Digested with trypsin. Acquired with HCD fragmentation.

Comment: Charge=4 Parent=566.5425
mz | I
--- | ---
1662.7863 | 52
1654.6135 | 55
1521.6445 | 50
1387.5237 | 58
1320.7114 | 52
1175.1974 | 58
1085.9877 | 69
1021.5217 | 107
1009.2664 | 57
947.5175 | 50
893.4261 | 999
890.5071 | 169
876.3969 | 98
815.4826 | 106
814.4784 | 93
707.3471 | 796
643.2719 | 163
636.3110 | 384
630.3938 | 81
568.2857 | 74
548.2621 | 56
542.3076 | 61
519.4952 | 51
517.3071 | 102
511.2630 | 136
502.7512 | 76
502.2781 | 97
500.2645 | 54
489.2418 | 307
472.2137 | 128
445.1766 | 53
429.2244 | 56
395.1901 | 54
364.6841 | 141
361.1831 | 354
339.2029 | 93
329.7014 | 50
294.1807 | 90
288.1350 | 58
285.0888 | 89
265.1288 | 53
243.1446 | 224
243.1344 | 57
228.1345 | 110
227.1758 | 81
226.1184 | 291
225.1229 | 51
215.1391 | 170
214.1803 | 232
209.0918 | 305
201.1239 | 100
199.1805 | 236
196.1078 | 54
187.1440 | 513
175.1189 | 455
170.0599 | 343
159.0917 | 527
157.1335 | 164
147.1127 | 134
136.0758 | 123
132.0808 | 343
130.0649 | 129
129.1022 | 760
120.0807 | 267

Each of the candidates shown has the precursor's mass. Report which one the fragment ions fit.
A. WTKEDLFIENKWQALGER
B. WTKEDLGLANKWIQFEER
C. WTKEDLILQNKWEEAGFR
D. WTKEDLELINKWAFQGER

Option D, WTKEDLELINKWAFQGER. Series b and y, matched ions: 3 for A, 2 for B, 2 for C and 10 for D.

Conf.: 0.99
Assignments: 175.1189: y1 +R, 361.1831: y3 +GE, 489.2418: y4 +Q, 636.3110: y5 +F, 707.3471: y6 +A, 893.4261: y7 +W, 1021.5217: y8 +K, 511.2630: y8²⁺, 568.2857: y9²⁺ +N, 288.1350: b2 +WT, 472.2137: y4-NH3, 876.3969: y7-NH3, 502.7512: y8-NH3²⁺, 643.2719: b5-NH3, 199.1805: int. LI-CO, 215.1391: int. LE-CO, 225.1229: int. LE-H2O, 227.1758: int. LI, 228.1345: int. IN, 243.1344: int. LE, 243.1446: int. NK, 429.2244: int. NKW, 500.2645: int. NKWA, 542.3076: int. INKW, 120.0807: F immonium, 159.0917: W immonium